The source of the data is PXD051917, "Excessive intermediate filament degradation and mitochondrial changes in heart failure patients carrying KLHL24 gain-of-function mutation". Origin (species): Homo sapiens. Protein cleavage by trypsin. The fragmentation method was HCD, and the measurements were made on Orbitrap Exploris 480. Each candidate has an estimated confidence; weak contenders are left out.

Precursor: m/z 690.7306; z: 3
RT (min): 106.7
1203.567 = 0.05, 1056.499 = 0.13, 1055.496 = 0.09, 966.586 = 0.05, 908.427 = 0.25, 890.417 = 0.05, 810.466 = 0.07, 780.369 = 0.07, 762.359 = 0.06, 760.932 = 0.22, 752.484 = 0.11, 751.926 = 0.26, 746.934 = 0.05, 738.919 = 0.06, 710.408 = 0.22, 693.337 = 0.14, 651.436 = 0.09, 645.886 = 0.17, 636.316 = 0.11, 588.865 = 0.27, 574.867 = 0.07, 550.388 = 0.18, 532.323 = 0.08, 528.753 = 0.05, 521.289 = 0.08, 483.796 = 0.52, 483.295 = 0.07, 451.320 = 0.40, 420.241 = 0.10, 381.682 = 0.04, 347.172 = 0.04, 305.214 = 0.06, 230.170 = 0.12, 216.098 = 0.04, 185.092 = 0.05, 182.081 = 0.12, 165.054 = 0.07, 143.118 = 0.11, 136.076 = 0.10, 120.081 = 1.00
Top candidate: [TMTpro]-NK[TMTpro]DPLNETVVGLY [0.99]
Error: +2.2 ppm
Intensity explained: 37%
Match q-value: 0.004
Specificity: one end was not made by the enzyme
Assigned peaks:
1203.567 = 0.05 none, 1056.499 = 0.13 none, 1055.496 = 0.09 none, 966.586 = 0.05 b3, 908.427 = 0.25 none, 890.417 = 0.05 none, 810.466 = 0.07 b9++, 780.369 = 0.07 none, 762.359 = 0.06 none, 760.932 = 0.22 b8++, 752.484 = 0.11 none, 751.926 = 0.26 b8-H2O++, 746.934 = 0.05 none, 738.919 = 0.06 none, 710.408 = 0.22 b7++, 693.337 = 0.14 none, 651.436 = 0.09 none, 645.886 = 0.17 b6++, 636.316 = 0.11 none, 588.865 = 0.27 b5++, 574.867 = 0.07 none, 550.388 = 0.18 none, 532.323 = 0.08 b4++, 528.753 = 0.05 none, 521.289 = 0.08 none, 483.796 = 0.52 b3++, 483.295 = 0.07 none, 451.320 = 0.40 none, 420.241 = 0.10 none, 381.682 = 0.04 none, 347.172 = 0.04 none, 305.214 = 0.06 whole tag, 230.170 = 0.12 none, 216.098 = 0.04 none, 185.092 = 0.05 none, 182.081 = 0.12 y1, 165.054 = 0.07 none, 143.118 = 0.11 none, 136.076 = 0.10 immonium Y, 120.081 = 1.00 none